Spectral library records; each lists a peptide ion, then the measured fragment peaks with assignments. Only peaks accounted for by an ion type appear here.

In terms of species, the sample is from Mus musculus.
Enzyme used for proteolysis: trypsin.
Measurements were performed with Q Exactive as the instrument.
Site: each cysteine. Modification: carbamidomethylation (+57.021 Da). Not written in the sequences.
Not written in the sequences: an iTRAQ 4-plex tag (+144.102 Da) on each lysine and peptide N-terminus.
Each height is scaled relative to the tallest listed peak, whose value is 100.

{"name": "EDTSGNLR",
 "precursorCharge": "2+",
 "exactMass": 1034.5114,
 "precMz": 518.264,
 "mzs": [112.087, 145.108, 158.092, 172.072, 175.119, 246.157, 259.104, 271.176, 274.152, 288.203, 385.219, 389.179, 442.241, 459.268, 472.216, 490.228, 509.258, 546.300, 559.249, 577.259, 616.270, 629.336, 630.323, 634.281, 647.347, 720.329, 730.313, 744.365, 745.351, 748.324, 762.374, 861.409],
 "intensities": [6, 25, 17, 4, 70, 24, 7, 13, 22, 9, 10, 41, 5, 12, 9, 10, 15, 26, 8, 10, 9, 6, 4, 19, 100, 10, 6, 5, 6, 47, 75, 7],
 "label": ["imm(R-NH3)", "cleaved tag", "y1-NH3", "internal-GN", "y1", "a1", "internal-SGN", "y2-NH3", "b1", "y2", "y3-NH3", "b2", "y4-NH3", "y4", "b3-H2O", "b3", "precursor-H2O²⁺", "y5", "b4-H2O", "b4", "b5-H2O", "y6-H2O", "y6-NH3", "b5", "y6", "a6", "b6-H2O", "y7-H2O", "y7-NH3", "b6", "y7", "b7"]}
Confidence: 0.99

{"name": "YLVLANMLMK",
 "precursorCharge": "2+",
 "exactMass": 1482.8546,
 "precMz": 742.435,
 "mzs": [136.076, 145.108, 186.087, 213.159, 218.096, 245.130, 246.090, 280.178, 291.214, 299.171, 308.172, 317.127, 359.174, 393.262, 421.256, 422.255, 430.211, 492.330, 520.325, 535.340, 633.409, 666.380, 704.445, 763.396, 780.423, 818.489, 851.460, 949.534, 964.544, 1063.611, 1176.698],
 "intensities": [20, 72, 11, 10, 5, 6, 5, 21, 91, 18, 84, 18, 9, 10, 83, 97, 13, 31, 100, 41, 23, 23, 14, 7, 30, 21, 57, 9, 50, 27, 11],
 "label": ["imm(Y)", "cleaved tag", "internal-AN", "internal-LV", "internal-NM-CO", "internal-ML", "internal-NM", "a1", "y1", "internal-LAN", "b1", "internal-ANM", "internal-NML", "a2", "b2", "y2", "internal-LANM", "a3", "b3", "y3", "b4", "y4", "b5", "y5-NH3", "y5", "b6", "y6", "b7", "y7", "y8", "y9"]}
Confidence: 0.99